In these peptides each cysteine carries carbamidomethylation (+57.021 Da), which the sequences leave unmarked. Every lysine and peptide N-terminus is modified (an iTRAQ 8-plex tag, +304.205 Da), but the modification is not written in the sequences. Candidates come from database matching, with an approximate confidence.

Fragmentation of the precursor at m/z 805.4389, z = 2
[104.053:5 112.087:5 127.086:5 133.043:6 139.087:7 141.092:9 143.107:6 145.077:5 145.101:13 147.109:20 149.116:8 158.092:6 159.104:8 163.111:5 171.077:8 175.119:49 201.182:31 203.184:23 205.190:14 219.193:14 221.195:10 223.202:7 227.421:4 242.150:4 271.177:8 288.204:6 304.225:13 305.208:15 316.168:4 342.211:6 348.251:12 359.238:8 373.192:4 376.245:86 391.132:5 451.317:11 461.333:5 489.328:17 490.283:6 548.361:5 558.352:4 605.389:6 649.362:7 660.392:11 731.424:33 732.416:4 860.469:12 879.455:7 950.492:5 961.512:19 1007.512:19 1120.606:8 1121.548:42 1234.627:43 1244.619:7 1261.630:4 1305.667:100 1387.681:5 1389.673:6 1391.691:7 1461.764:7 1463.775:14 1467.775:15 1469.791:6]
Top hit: AICTEAGLMALR [0.99]
Elemental formula: C61[13C]7H120N19[15N]O20S2; Theoretical neutral mass: 1608.8634 Da; Error: -0.1 ppm; Intensity explained: 51%; Cleavages seen: 11 of 11; Taxon: Capra hircus; Measured neutral mass: 1608.863 Da; Order not fixed by the main ion series: none
Matched peaks: 376.245 is b1, 175.119 is y1, 1234.627 is y11, 1121.548 is y10, 731.424 is y7, 961.512 is y9, 1007.512 is b7, 489.328 is b2, 348.251 is a1, 860.469 is y8, 660.392 is y6, 271.177 is y2-17, 1120.606 is b8, 359.238 is y3, 879.455 is b5, 649.362 is b3, 490.283 is y4, 158.092 is y1-17, 342.211 is y3-17, 133.043 is imm. C(cam), 288.204 is y2, 461.333 is a2, 104.053 is imm. M, 112.087 is imm. R-17, 950.492 is b6, 732.416 is b4-18, 316.168 is LMA internal, 373.192 is AGLM internal, 242.150 is AGL internal

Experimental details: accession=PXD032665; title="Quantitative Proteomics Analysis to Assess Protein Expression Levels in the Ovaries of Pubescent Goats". Species sampled: Capra hircus. Digestion enzyme: trypsin. Which instrument? Q Exactive HF.